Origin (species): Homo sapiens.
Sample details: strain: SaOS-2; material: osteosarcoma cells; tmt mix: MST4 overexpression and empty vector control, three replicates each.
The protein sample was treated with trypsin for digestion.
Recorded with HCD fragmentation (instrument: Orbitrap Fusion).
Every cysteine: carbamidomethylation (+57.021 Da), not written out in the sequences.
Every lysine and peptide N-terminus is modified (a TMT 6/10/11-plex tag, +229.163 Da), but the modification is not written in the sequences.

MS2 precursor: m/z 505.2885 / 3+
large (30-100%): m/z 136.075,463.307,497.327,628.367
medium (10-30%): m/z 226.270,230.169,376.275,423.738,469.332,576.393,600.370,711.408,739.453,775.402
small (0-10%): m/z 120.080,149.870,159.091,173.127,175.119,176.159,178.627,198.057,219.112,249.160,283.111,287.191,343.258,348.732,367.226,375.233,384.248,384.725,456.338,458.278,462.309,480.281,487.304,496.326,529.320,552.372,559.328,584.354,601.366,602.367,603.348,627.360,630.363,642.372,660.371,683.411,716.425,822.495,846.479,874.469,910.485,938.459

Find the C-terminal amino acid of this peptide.
K = lysine.

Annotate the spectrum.
136.075 (immonium Y) | 230.169 (cleaved tag) | 287.191 (b1) | 376.275 (y1) | 463.307 (y2) | 469.332 (a3) | 497.327 (b3) | 576.393 (y3) | 600.370 (a4) | 628.367 (b4) | 711.408 (b5-CH4SO) | 739.453 (y4) | 775.402 (b5) | 822.495 (y5-CH4SO) | 874.469 (b6-CH4SO) | 938.459 (b6)

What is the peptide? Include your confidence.
GPLMM[+15.9949]YISK (prob. 99%)